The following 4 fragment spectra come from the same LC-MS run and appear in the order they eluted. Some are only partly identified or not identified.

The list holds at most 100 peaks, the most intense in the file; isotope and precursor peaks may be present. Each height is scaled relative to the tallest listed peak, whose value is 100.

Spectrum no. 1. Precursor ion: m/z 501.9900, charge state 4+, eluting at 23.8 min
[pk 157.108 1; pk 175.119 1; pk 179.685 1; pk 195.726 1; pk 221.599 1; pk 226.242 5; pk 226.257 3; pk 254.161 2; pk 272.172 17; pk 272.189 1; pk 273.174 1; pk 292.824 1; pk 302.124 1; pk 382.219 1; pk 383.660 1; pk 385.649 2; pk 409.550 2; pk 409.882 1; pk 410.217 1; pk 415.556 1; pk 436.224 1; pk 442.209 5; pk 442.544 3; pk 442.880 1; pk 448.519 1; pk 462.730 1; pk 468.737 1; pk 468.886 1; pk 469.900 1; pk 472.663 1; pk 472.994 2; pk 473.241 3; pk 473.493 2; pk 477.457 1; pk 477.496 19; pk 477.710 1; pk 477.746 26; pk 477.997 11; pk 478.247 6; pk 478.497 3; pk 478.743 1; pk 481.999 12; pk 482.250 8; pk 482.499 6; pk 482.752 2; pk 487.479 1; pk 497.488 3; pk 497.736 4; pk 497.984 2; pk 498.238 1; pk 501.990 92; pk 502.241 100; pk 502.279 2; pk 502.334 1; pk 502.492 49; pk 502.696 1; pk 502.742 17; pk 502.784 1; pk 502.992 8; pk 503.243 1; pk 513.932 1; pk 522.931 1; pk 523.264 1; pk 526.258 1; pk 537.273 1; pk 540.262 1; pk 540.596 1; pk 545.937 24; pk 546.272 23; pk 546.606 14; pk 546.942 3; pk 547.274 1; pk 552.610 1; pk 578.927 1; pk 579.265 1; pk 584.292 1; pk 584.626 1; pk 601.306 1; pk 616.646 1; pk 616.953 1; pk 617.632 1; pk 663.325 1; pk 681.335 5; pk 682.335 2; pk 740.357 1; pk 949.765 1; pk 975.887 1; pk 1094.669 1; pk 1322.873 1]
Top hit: RPQPSDSERPRPYS[Phospho]PR [95%]
Modifications: phosphorylation on S14; Observed mass: 2003.931 Da; Order not shown by the fragments: P4-D6, S7-R11, P12-Y13
Peaks accounted for: 502.24 -> parent⁴⁺+i; 501.99 -> parent⁴⁺; 502.49 -> parent⁴⁺+2i; 477.75 -> parent-H3PO4⁴⁺+i; 477.50 -> parent-H3PO4⁴⁺; 502.74 -> parent⁴⁺+3i; 272.17 -> y2; 478.00 -> parent-H3PO4⁴⁺+2i; 478.25 -> parent-H3PO4⁴⁺+3i; 442.21 -> y10³⁺; 681.34 -> b6; 497.74 -> parent-NH3⁴⁺; 442.54 -> y10³⁺+i; 497.49 -> parent-H2O⁴⁺; 497.98 -> parent-NH3⁴⁺+i; 682.34 -> b6+i; 254.16 -> b2; 273.17 -> y2+i; 382.22 -> b3; 175.12 -> y1; 498.24 -> parent-NH3⁴⁺+2i; 523.26 -> b13³⁺+i; 442.88 -> y10³⁺+2i; 436.22 -> b11³⁺; 663.33 -> b6-H2O; 616.95 -> y15³⁺; 601.31 -> y5-H3PO4; 157.11 -> y1-H2O; 522.93 -> b13³⁺

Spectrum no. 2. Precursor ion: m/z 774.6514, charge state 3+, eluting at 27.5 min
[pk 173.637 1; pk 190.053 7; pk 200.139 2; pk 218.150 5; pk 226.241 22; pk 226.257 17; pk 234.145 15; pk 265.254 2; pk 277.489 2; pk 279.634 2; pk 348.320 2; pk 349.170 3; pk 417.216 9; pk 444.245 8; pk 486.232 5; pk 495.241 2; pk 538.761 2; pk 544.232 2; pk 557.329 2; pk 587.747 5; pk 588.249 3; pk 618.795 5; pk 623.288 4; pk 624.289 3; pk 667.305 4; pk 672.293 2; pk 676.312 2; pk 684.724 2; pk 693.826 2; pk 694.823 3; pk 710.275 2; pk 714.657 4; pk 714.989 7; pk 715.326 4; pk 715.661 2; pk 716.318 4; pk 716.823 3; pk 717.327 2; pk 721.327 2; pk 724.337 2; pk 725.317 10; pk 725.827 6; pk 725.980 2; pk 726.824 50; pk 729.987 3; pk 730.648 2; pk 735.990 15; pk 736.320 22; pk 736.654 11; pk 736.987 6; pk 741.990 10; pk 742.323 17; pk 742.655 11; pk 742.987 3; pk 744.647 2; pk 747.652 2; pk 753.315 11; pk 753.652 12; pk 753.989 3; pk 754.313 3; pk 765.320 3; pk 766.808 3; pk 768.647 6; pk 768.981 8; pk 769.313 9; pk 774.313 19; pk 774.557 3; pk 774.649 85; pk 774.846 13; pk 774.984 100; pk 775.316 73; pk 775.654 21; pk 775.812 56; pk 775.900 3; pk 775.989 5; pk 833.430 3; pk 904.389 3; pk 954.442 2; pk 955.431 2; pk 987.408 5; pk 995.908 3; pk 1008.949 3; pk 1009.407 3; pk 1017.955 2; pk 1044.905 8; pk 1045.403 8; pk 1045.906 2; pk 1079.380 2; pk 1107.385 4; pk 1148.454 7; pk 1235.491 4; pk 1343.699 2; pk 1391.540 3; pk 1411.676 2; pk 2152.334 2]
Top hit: [Acetyl]-M[Oxidation]QSVREDEDSSS[Phospho]PIHHDSK [75%] / [Acetyl]-M[Oxidation]QSVREDEDSS[Phospho]SPIHHDSK [25%]
Positional isomers that this scan does not fully resolve.
Observed mass: 2320.932 Da
Peaks accounted for for the leading candidate: 774.98 -> parent³⁺+i; 774.65 -> parent³⁺; 775.32 -> parent³⁺+2i; 775.65 -> parent³⁺+3i; 742.32 -> parent-H3PO4³⁺+i; 234.15 -> y2; 753.65 -> parent-CH4SO³⁺+i; 753.32 -> parent-CH4SO³⁺; 742.66 -> parent-H3PO4³⁺+2i; 741.99 -> parent-H3PO4³⁺; 417.22 -> y7²⁺; 769.31 -> parent-H2O³⁺+2i; 1045.40 -> b17²⁺+i; 768.98 -> parent-H2O³⁺+i; 1044.91 -> b17²⁺; 190.05 -> b1; 1148.45 -> b9; 768.65 -> parent-H2O³⁺; 587.75 -> y10²⁺; 486.23 -> y4; 623.29 -> y5; 1235.49 -> b10; 753.99 -> parent-CH4SO³⁺+2i; 1391.54 -> b12-H3PO4; 349.17 -> y3; 995.91 -> b17-H3PO4²⁺; 904.39 -> b7; 624.29 -> y5+i; 742.99 -> parent-H3PO4³⁺+3i; 833.43 -> y7; 588.25 -> y10²⁺+i; 538.76 -> y10-H3PO4²⁺; 1017.96 -> y18-H3PO4²⁺; 1045.91 -> b17²⁺+2i; 544.23 -> y9²⁺; 495.24 -> y9-H3PO4²⁺

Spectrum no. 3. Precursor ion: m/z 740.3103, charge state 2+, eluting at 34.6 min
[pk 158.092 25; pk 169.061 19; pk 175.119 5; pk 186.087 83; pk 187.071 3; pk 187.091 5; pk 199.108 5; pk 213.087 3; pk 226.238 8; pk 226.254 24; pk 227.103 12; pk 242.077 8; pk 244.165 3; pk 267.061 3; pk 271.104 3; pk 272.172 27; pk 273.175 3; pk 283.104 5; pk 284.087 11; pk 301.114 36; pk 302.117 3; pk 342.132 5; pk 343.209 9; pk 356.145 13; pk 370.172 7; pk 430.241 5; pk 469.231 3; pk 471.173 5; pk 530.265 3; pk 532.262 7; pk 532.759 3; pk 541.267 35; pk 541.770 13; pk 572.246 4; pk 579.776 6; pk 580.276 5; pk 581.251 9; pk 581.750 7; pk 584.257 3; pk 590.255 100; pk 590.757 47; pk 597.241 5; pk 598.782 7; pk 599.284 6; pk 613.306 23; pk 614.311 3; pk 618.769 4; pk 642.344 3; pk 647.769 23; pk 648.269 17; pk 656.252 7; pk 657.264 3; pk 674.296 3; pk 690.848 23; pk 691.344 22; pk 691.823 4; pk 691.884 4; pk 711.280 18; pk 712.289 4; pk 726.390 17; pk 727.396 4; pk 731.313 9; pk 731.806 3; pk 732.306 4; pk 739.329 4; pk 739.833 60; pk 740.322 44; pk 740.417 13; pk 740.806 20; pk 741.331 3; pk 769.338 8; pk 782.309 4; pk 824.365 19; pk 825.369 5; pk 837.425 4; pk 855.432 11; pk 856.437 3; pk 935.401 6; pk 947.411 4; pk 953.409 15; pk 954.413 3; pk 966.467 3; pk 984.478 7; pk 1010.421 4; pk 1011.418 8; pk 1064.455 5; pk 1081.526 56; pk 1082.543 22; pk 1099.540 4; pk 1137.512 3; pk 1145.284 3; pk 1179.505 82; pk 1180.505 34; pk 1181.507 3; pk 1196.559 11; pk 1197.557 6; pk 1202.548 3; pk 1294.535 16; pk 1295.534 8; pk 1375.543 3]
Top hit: NADPEEINS[Phospho]SAPR [95%]
Modifications: phosphorylation on S9; Observed mass: 1478.606 Da; Order not shown by the fragments: N1-A2, P4-E5
Peaks accounted for: 590.26 -> y10²⁺; 186.09 -> b2; 1179.51 -> y10; 1081.53 -> y10-H3PO4; 590.76 -> y10²⁺+i; 301.11 -> b3; 541.27 -> y10-H3PO4²⁺; 1180.51 -> y10+i; 272.17 -> y2; 158.09 -> a2; 613.31 -> y6-H3PO4; 647.77 -> y11²⁺; 169.06 -> b2-NH3; 824.37 -> y7; 711.28 -> y6; 726.39 -> y7-H3PO4; 648.27 -> y11²⁺+i; 1294.54 -> y11; 953.41 -> y8; 356.15 -> y6²⁺; 541.77 -> y10-H3PO4²⁺+i; 227.10 -> internal-PE; 1196.56 -> y11-H3PO4; 284.09 -> b3-NH3; 855.43 -> y8-H3PO4; 343.21 -> y3; 581.25 -> y10-H2O²⁺; 1295.53 -> y11+i; 769.34 -> b7; 984.48 -> y9-H3PO4; 656.25 -> b6; 581.75 -> y10-H2O²⁺+i; 598.78 -> y11-H3PO4²⁺; 1197.56 -> y11-H3PO4+i; 599.28 -> y11-H3PO4²⁺+i; 935.40 -> y8-H2O; 430.24 -> y4; 597.24 -> y5; 825.37 -> y7+i; 199.11 -> internal-PE-CO; 471.17 -> internal-DPEE; 283.10 -> b3-H2O; 175.12 -> y1; 342.13 -> internal-DPE; 187.09 -> b2+i; 727.40 -> y7-H3PO4+i; 712.29 -> y6+i; 856.44 -> y8-H3PO4+i; 273.18 -> y2+i; 302.12 -> b3+i; 1181.51 -> y10+2i; 213.09 -> internal-DP; 614.31 -> y6-H3PO4+i; 954.41 -> y8+i; 187.07 -> internal-AD; 469.23 -> internal-PEEI

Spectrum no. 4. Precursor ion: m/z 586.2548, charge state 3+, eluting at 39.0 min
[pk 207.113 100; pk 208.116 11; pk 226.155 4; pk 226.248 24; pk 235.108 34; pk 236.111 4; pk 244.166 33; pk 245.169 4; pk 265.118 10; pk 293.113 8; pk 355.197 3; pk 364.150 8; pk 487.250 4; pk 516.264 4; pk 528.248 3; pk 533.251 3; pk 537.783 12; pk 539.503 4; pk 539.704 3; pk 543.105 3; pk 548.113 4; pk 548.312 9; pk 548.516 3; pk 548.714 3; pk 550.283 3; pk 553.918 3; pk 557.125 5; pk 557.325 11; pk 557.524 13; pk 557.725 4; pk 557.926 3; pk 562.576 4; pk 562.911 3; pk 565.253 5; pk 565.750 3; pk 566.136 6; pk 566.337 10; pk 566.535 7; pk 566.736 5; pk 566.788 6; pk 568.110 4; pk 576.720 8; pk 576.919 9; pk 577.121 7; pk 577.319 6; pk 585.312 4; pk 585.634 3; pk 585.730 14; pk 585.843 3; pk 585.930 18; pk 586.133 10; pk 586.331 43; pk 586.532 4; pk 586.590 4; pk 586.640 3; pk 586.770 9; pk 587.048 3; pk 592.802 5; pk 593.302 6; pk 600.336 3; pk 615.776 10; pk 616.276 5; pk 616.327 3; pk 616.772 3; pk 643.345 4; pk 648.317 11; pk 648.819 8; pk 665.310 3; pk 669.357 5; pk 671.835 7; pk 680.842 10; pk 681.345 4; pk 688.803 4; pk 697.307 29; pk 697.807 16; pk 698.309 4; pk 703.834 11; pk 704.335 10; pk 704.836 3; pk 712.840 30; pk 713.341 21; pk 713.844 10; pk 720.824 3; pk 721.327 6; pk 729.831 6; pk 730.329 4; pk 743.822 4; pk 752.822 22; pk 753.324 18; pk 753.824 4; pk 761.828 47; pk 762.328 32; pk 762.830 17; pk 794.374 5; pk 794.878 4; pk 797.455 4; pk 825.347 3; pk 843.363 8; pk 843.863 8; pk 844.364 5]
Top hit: AYEYTSM[Oxidation]KS[Phospho]LNEPK [80%] / AYEYTS[Phospho]M[Oxidation]KSLNEPK [20%]
Positional isomers that this scan does not fully resolve.
From protein: At2g30530/T6B20.12 (MADA4, O04342); Observed mass: 1755.743 Da
Peaks accounted for for the leading candidate: 207.11 -> a2; 761.83 -> y12²⁺; 235.11 -> b2; 244.17 -> y2; 762.33 -> y12²⁺+i; 712.84 -> y12-H3PO4²⁺; 697.31 -> y11²⁺; 752.82 -> y12-H2O²⁺; 713.34 -> y12-H3PO4²⁺+i; 753.32 -> y12-H2O²⁺+i; 762.83 -> y12²⁺+2i; 697.81 -> y11²⁺+i; 208.12 -> a2+i; 648.32 -> y11-H3PO4²⁺; 713.84 -> y12-H3PO4²⁺+2i; 265.12 -> internal-YT; 615.78 -> y10²⁺; 843.86 -> y13²⁺+i; 648.82 -> y11-H3PO4²⁺+i; 843.36 -> y13²⁺; 293.11 -> internal-YE; 364.15 -> b3; 566.79 -> y10-H3PO4²⁺; 729.83 -> y12-CH4SO²⁺; 669.36 -> y6-H3PO4; 616.28 -> y10²⁺+i; 565.25 -> y9²⁺; 844.36 -> y13²⁺+2i; 794.37 -> y13-H3PO4²⁺; 730.33 -> y12-CH4SO²⁺+i; 794.88 -> y13-H3PO4²⁺+i; 236.11 -> b2+i; 698.31 -> y11²⁺+2i; 226.16 -> y2-H2O; 487.25 -> y4; 516.26 -> y9-H3PO4²⁺; 562.58 -> y13³⁺; 753.82 -> y12-H2O²⁺+2i; 797.46 -> y7-H3PO4; 245.17 -> y2+i; 562.91 -> y13³⁺+i; 665.31 -> y11-CH4SO²⁺; 533.25 -> y9-CH4SO²⁺; 600.34 -> y5; 616.77 -> y10²⁺+2i; 565.75 -> y9²⁺+i; 355.20 -> y3-H2O

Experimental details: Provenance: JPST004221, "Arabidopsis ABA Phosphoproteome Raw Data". The sample derives from Arabidopsis thaliana. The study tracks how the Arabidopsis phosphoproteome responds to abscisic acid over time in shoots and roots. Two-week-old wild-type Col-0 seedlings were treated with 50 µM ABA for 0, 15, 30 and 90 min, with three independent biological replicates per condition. Enzyme used for proteolysis: trypsin. Data were collected with HCD fragmentation on Q Exactive.